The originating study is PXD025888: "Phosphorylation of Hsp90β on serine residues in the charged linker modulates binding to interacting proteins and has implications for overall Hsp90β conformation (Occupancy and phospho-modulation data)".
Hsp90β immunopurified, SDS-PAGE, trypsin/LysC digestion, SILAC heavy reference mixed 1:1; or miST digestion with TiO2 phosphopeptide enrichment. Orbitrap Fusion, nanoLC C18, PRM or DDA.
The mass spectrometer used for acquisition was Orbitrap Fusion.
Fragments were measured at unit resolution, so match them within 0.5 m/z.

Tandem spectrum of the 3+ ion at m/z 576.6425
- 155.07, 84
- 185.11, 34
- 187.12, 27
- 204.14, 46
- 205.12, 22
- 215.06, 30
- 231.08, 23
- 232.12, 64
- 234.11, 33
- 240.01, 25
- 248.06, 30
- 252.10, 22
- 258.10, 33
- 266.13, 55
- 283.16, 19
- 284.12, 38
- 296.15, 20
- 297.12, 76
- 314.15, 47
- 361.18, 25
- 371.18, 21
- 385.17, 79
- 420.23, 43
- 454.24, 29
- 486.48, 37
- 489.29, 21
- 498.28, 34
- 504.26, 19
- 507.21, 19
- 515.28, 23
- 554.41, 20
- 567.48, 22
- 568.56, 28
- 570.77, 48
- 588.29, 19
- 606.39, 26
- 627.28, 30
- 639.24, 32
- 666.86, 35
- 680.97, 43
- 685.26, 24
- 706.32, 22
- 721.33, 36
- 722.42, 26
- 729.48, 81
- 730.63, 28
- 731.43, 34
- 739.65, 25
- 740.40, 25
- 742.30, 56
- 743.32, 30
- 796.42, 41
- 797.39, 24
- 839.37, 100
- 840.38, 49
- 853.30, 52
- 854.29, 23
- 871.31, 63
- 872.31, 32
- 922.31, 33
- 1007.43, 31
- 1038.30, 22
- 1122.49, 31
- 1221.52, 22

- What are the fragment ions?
  y(1)+ (155.07), y(2)+ (284.12), y(3)+ (385.17), y(4)+ (498.28), y(5)+ (627.28), y(5)++ (314.15), y(6)+ (742.30), y(7)+ (871.31), y(8)+ (1007.43), y(8)++ (504.26), y(9)+ (1122.49), y(10)+ (1221.52), y(12)++ (739.65), y(13)++ (796.42), b(4)+ (507.21), b(5)+ (606.39), b(6)+ (721.33), b(2)-H2O+ (232.12), b(4)-H2O+ (489.29), b(5)-H2O+ (588.29), b(3)-H2O+ or b(6)++ (361.18), precursor-H2O+++ (570.77), y(6)+ 13C (743.32), y(7)+ 13C (872.31)

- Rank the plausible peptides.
  K[Label:13C(6)15N(2)]IEQVDK[Label:13C(6)15N(2)]EDEITEK[Label:13C(6)15N(2)] (high)

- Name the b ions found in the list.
  b4, b5 and b6.